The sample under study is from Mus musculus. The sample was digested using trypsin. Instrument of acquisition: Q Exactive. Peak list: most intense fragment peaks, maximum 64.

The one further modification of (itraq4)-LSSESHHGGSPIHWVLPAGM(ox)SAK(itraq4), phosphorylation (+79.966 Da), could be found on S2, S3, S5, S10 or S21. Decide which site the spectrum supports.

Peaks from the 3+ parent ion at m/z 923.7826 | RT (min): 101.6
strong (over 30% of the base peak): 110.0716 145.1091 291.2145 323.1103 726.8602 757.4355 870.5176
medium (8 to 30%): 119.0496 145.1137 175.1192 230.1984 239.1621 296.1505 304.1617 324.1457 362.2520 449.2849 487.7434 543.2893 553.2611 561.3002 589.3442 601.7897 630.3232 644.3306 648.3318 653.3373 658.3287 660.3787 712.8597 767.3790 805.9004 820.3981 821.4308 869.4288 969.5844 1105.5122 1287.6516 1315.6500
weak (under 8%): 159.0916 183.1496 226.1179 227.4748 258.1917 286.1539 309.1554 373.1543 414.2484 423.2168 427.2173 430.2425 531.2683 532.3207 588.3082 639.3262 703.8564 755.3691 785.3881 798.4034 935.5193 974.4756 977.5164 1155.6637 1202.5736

Fits S10, not S5: b5 at 648.3318 and b6 at 785.3881. Compatible with b4 at 561.3002, b5 at 648.3318 and b6 at 785.3881: S10. Not compatible: S3. The signal assigned to b4 at 561.3002, b5 at 648.3318 and b6 at 785.3881 is compatible with S10 and not with S2. Modified at S10: (itraq4)-LSSESHHGGS(ph)PIHWVLPAGM(ox)SAK(itraq4).

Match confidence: 0.99
Assignments: y7-64 at 757.44; immonium H at 110.07; y1 at 291.21; b13-98(2+) at 726.86; whole tag at 145.11; y8-64 at 870.52; y7 at 821.43; y3 at 449.28; b10-98(2+) at 553.26; y2 at 362.25; b5 at 648.33; y5-64 at 589.34; b4 at 561.30; internal HW-28 at 296.15; b11-98(2+) at 601.79; b10-98 at 1105.51; y6-64 at 660.38; y9-64 at 969.58; b12-98(2+) at 658.33; b6-18 at 767.38; b5-18 at 630.32; internal HW at 324.15; b15-98(2+) at 869.43; a1 at 230.20; b4-18 at 543.29; y5 at 653.34; b12-98 at 1315.65; immonium W at 159.09; y10-64 at 1155.66; internal HWV at 423.22; b6 at 785.39; b11-98 at 1202.57; b3-18 at 414.25; internal PAG at 226.12; y4-64 at 532.32; b1 at 258.19; internal WV at 286.15; internal PAGM(ox) at 373.15